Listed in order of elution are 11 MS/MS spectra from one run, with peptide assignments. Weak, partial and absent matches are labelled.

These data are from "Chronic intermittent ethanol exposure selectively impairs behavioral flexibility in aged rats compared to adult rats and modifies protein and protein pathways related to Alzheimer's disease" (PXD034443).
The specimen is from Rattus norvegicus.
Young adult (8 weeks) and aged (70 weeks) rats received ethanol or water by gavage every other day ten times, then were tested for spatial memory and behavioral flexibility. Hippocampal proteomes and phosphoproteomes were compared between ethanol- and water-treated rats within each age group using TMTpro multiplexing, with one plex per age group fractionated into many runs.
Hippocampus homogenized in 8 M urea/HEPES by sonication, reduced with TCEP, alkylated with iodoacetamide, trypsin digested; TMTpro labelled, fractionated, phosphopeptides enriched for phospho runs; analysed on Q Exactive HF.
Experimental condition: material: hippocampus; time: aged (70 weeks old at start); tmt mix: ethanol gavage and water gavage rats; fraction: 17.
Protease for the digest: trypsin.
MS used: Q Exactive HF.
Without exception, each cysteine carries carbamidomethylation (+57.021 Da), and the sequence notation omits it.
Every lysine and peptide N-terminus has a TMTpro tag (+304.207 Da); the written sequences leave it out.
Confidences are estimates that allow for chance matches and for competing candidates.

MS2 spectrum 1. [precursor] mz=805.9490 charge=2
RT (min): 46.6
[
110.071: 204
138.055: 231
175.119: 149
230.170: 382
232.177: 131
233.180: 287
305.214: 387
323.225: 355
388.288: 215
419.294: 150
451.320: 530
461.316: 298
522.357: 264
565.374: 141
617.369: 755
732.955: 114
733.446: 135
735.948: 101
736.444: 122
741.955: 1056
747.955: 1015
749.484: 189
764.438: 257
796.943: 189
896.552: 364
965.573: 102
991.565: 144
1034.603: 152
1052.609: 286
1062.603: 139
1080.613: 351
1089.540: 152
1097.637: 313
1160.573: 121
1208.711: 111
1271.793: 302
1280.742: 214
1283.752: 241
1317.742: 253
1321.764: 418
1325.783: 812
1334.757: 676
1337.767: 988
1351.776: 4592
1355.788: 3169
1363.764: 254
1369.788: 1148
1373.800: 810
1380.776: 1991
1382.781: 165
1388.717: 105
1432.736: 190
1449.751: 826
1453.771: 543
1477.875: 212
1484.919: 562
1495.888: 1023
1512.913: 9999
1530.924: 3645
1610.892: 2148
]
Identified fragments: 305.214: cleaved tag | 451.320: y1 | 461.316: b1 | 522.357: y2 | 617.369: b3-H3PO4 | 749.484: y4 | 764.438: b4-H3PO4 | 796.943: p-H2O²⁺ | 896.552: y5 | 965.573: y6-H3PO4 | 991.565: b6-H3PO4 | 1052.609: y7-H3PO4 | 1062.603: b7-H3PO4 | 1089.540: b6 | 1160.573: b7 | 1610.892: p
Best match: RSS[+79.9663]FLNAK
Confidence: likely
Not ruled out: RS[+79.9663]SFLNAK (long shot)
Positional isomers that this scan does not fully resolve.
Protein: Rap guanine nucleotide exchange factor 2 (Rapgef2, F1M386)
Organism: Rattus norvegicus
Measured neutral mass: 1609.883 Da

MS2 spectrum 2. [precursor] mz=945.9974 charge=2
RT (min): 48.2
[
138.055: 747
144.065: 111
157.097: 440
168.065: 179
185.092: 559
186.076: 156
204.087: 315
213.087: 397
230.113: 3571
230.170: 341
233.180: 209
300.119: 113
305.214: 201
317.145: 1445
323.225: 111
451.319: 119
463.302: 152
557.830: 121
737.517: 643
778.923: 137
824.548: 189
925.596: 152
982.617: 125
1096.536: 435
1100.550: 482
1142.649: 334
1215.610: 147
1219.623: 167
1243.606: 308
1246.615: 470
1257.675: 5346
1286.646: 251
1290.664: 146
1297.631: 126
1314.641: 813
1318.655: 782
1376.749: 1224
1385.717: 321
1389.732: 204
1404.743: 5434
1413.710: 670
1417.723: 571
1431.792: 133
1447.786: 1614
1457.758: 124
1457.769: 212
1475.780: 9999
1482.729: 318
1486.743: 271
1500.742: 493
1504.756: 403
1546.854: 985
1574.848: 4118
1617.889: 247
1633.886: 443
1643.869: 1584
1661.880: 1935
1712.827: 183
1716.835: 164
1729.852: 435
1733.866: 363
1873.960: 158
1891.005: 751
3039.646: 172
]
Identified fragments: 157.097: int SP-CO | 185.092: int SP | 213.087: y2-NH3 | 230.113: y2 | 300.119: y3-NH3 | 305.214: cleaved tag | 317.145: y3 | 737.517: b1 | 778.923: b9-H2O²⁺ | 824.548: b2 | 925.596: b3 | 982.617: b4 | 1142.649: b5 | 1257.675: b6 | 1376.749: a7 | 1404.743: b7 | 1447.786: a8 | 1457.769: b8-H2O | 1475.780: b8 | 1546.854: a9 | 1574.848: b9 | 1633.886: a10 | 1643.869: b10-H2O | 1661.880: b10
Best match: KSTGCDFAVSPN
Confidence: near certain
Not ruled out: none found
Bond coverage: 10 of 11
Protein: Succinyl-CoA:3-ketoacid coenzyme A transferase 1, mitochondrial (Oxct1, B2GV06)
Organism: Rattus norvegicus
Measured neutral mass: 1889.980 Da

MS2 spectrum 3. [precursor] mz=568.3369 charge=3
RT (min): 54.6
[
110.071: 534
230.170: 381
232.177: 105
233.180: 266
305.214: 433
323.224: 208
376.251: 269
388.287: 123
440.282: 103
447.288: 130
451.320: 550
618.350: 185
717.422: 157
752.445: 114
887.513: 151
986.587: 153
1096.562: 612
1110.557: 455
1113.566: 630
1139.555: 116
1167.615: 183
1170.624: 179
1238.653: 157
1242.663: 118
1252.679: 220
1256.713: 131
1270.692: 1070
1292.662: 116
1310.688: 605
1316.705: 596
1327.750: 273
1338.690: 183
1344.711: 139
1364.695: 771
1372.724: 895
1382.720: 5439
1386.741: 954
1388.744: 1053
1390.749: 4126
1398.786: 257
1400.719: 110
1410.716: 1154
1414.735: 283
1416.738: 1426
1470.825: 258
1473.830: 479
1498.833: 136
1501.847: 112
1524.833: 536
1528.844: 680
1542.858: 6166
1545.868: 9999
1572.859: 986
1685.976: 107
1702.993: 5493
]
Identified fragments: 305.214: cleaved tag | 376.251: b1 | 447.288: b2 | 451.320: y1 | 618.350: b4 | 717.422: b5 | 887.513: y5 | 986.587: y6 | 1252.679: b10 | 1256.713: y9 | 1327.750: y10 | 1702.993: p
Best match: AANGVVLATEK with a sodium ion in place of a proton (+21.982 Da) (unlocalised)
Confidence: toss-up
Not ruled out: none found
Measured neutral mass: 1701.989 Da

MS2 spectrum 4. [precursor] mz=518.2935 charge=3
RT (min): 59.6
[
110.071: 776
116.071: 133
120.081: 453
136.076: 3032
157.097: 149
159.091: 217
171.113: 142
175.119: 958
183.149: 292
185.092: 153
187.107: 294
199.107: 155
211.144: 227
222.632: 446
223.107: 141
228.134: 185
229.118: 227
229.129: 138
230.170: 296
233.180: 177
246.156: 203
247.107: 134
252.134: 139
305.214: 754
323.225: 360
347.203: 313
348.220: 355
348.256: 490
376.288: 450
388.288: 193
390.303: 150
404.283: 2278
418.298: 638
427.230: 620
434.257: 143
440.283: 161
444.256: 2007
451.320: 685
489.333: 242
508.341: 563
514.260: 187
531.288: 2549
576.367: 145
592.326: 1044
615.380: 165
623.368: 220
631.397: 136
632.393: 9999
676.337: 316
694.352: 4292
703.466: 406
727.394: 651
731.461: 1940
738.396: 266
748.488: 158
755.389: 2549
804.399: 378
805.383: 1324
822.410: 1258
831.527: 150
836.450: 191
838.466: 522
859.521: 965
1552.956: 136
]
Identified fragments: 136.076: Imm-Y | 157.097: int SP-CO | 171.113: int PT-CO | 175.119: y1 | 185.092: int SP | 199.107: int PT | 222.632: y4²⁺ | 228.134: int VQ | 229.118: int LD | 229.129: y2-NH3 | 246.156: y2 | 305.214: cleaved tag | 347.203: y3 | 376.288: a1 | 404.283: b1 | 427.230: y4-NH3 | 444.256: y4 | 514.260: y5-NH3 | 531.288: y5 | 632.393: b3 | 676.337: y6-H2O | 694.352: y6 | 703.466: a4 | 731.461: b4 | 804.399: y7-H2O | 805.383: y7-NH3 | 822.410: y7 | 831.527: a5 | 859.521: b5
Best match: VLDVQYSPTAR
Confidence: near certain
Not ruled out: none found
Bond coverage: 9 of 10
Protein: Cell adhesion molecule 4 (Cadm4, Q1WIM1)
Organism: Rattus norvegicus
Measured neutral mass: 1551.859 Da

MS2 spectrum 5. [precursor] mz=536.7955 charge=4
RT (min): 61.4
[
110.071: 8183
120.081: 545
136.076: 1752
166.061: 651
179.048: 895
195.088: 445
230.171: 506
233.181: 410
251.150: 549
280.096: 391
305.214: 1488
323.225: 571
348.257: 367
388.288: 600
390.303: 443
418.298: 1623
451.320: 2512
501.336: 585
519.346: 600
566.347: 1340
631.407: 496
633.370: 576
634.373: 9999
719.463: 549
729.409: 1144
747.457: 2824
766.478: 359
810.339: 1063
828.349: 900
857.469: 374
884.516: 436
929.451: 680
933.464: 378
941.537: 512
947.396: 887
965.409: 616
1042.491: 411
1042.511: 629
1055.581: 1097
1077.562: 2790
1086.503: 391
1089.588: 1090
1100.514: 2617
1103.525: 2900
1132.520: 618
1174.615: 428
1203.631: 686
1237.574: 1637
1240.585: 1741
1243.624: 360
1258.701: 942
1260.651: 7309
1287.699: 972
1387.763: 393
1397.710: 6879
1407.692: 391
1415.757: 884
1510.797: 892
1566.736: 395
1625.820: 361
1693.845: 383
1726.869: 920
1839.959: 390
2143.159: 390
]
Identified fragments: no assignments
Best match: no confident match
Measured neutral mass: 2143.153 Da

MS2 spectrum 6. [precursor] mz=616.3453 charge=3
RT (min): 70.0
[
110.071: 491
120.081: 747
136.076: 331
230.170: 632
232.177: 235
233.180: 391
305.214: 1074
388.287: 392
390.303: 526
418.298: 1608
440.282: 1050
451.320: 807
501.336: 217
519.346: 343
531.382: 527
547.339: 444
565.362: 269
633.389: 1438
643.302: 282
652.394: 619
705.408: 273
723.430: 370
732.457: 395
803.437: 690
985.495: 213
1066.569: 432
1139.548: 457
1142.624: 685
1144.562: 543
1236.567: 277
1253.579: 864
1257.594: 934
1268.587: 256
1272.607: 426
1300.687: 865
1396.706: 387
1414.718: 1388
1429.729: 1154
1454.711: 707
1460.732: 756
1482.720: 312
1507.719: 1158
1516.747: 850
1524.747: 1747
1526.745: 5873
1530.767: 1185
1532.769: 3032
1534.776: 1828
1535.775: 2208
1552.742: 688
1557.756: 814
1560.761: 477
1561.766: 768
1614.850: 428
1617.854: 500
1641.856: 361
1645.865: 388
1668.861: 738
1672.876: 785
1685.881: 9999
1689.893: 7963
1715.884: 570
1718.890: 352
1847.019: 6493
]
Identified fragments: 305.214: cleaved tag | 390.303: a1 | 418.298: b1 | 451.320: y1 | 519.346: a2 | 547.339: b2 | 705.408: b4 | 1066.569: b7 | 1142.624: y7 | 1300.687: y9 | 1396.706: b10 | 1429.729: y10 | 1847.019: p
Best match: IEGTPLEAMQK plus a sodium ion in place of a proton (+21.982 Da), site not determined
Confidence: long shot
Not ruled out: none found
Measured neutral mass: 1846.014 Da

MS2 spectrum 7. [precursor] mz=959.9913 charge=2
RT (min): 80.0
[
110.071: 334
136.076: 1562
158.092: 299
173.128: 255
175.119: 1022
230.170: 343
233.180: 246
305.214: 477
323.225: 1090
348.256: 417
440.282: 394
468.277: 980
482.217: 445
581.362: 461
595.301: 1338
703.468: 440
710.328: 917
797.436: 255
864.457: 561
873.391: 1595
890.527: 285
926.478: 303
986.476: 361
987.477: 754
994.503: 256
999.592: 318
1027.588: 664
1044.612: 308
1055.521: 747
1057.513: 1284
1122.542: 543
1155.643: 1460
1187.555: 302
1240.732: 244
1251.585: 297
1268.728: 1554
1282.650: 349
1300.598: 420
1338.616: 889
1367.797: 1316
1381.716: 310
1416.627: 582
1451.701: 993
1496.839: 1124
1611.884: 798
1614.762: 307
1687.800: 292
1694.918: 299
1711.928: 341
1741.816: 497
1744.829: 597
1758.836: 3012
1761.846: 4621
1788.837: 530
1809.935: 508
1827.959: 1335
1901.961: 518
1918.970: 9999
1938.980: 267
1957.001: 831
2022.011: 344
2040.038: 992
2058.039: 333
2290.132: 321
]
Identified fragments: 136.076: Imm-Y | 158.092: y1-NH3 | 175.119: y1 | 305.214: cleaved tag | 440.282: a1 | 468.277: b1 | 581.362: b2 | 797.436: b4 | 864.457: y7 | 926.478: b5 | 1055.521: b6 | 1122.542: y9 | 1251.585: y10 | 1282.650: b8 | 1338.616: y11 | 1381.716: b9 | 1451.701: y12 | 1918.970: p
Best match: YLSEEELNVFSER
Confidence: near certain
Not ruled out: none found
Bond coverage: 9 of 12
Protein: Guanine deaminase (Gda, Q9WTT6)
Organism: Rattus norvegicus
Measured neutral mass: 1917.968 Da

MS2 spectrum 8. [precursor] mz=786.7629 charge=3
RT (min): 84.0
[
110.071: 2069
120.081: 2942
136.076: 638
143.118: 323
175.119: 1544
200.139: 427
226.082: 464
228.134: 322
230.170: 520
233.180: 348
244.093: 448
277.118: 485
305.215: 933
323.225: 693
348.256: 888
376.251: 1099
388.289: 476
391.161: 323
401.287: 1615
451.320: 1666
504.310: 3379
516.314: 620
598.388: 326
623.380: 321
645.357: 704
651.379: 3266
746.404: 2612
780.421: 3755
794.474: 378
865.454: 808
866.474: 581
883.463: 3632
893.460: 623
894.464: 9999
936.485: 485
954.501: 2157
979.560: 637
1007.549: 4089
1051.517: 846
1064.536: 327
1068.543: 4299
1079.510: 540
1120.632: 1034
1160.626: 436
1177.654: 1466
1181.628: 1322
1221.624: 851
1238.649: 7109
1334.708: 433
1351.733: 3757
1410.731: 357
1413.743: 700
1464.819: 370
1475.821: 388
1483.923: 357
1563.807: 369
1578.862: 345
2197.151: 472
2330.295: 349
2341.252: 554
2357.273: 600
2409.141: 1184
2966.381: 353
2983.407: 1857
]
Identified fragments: 110.071: Imm-H | 120.081: Imm-F | 175.119: y1 | 200.139: int NI-CO | 226.082: int EN-H2O | 228.134: int NI | 244.093: int EN | 277.118: int FE | 305.215: cleaved tag | 348.256: a1 | 376.251: b1 | 391.161: int FEN | 401.287: y3 | 504.310: b2 | 516.314: y4 | 623.380: a3 | 645.357: y5 | 651.379: b3 | 746.404: y6 | 780.421: b4 | 865.454: y7-H2O | 866.474: a5 | 883.463: y7 | 894.464: b5 | 936.485: y8-H2O | 954.501: y8 | 1007.549: b6 | 1051.517: y9-NH3 | 1068.543: y9 | 1120.632: b7 | 1160.626: b8-NH3 | 1177.654: b8 | 1181.628: y10 | 1221.624: y11-NH3 | 1238.649: y11 | 1334.708: y12-NH3 | 1351.733: y12 | 1464.819: y13 | 1475.821: b11 | 1578.862: y14
Best match: AQFENILGINAHTEDLLR
Confidence: near certain
Not ruled out: none found
Bond coverage: 16 of 17
Measured neutral mass: 2357.267 Da

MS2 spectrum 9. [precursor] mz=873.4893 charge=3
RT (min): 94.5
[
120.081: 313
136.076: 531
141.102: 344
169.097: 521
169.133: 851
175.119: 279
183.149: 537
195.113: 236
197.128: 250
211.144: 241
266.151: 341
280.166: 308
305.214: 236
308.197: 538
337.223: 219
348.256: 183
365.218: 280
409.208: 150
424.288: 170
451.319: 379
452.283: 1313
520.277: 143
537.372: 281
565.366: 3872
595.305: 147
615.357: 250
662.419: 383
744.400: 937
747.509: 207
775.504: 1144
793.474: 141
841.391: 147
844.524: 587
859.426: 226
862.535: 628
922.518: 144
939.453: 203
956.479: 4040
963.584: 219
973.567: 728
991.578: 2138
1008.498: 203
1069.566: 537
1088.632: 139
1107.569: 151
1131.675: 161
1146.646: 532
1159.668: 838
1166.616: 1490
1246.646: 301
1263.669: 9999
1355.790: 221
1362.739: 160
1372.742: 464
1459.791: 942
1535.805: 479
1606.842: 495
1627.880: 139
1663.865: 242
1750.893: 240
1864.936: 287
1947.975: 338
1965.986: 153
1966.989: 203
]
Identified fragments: 120.081: Imm-F | 141.102: int PA-CO | 169.097: int PA | 169.133: int PV-CO | 175.119: y1 | 183.149: int IP-CO | 195.113: int PP | 197.128: int PV | 211.144: int IP | 266.151: int PAP | 305.214: cleaved tag | 308.197: int PPI | 365.218: int PAPV | 424.288: a1 | 452.283: b1 | 520.277: int PPIPN[+0.9840] | 537.372: a2 | 565.366: b2 | 595.305: int PLSEPA | 615.357: y5 | 662.419: b3 | 744.400: y6 | 747.509: a4 | 775.504: b4 | 844.524: b5-H2O | 859.426: y7 | 862.535: b5 | 939.453: y8-NH3 | 956.479: y8 | 963.584: a6 | 973.567: b6-H2O | 991.578: b6 | 1069.566: y9 | 1088.632: b7 | 1131.675: a8 | 1159.668: b8 | 1166.616: y10 | 1246.646: y11-NH3 | 1263.669: y11 | 1355.790: b10 | 1362.739: y12 | 1459.791: y13 | 1627.880: y15
Best match: FIPLSEPAPVPPIPN[+0.9840]EQQLAR
Confidence: near certain
Not ruled out: none found
Bond coverage: 17 of 20
Measured neutral mass: 2617.446 Da

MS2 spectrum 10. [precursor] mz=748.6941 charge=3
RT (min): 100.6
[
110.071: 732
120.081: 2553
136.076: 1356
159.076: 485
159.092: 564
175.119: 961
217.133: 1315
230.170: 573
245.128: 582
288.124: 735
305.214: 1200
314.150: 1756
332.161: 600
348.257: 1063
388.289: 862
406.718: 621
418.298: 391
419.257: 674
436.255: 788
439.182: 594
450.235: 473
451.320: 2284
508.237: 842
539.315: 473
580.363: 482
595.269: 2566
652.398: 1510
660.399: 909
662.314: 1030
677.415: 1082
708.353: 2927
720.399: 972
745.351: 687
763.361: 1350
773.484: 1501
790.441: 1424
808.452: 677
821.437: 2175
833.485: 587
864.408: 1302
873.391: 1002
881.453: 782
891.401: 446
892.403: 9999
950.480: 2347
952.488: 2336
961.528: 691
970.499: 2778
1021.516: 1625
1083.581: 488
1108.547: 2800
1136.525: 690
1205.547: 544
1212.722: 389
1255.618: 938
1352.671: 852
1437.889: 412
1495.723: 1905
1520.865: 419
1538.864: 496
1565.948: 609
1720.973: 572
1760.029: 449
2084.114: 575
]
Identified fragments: 120.081: Imm-F | 159.076: int SA | 175.119: y1 | 217.133: int PF-CO | 245.128: int PF | 305.214: cleaved tag | 314.150: int PFS-H2O | 332.161: int PFS | 436.255: b1 | 508.237: y4 | 595.269: y5 | 662.314: b3 | 708.353: y6 | 745.351: b4-H2O | 763.361: b4 | 821.437: y7 | 864.408: a5 | 892.403: b5 | 950.480: y8 | 1021.516: y9 | 1108.547: y10 | 1136.525: b7 | 1205.547: b8-H2O | 1255.618: y11 | 1352.671: y12
Best match: ME[-18.0106]DTEPFSAELLSAMMR
Confidence: toss-up
Not ruled out: MED[-18.0106]TEPFSAELLSAMMR (toss-up)
Positional isomers that this scan does not fully resolve.
Protein: Guanine nucleotide-binding protein G(o) subunit alpha (Gnao1, P59215)
Organism: Rattus norvegicus
Measured neutral mass: 2243.060 Da

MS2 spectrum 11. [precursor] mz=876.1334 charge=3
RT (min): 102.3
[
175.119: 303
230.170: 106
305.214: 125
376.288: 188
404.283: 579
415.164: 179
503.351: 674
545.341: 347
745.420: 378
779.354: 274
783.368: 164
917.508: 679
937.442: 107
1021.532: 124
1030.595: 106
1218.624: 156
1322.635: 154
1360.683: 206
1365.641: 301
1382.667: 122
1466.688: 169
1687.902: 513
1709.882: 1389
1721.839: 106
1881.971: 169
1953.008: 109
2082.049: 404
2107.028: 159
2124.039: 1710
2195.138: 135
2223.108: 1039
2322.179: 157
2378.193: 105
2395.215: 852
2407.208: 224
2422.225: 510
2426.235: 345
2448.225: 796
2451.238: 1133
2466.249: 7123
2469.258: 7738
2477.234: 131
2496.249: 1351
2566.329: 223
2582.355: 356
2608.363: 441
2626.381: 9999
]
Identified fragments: no assignments
Best match: no peptide assigned
Measured neutral mass: 2625.378 Da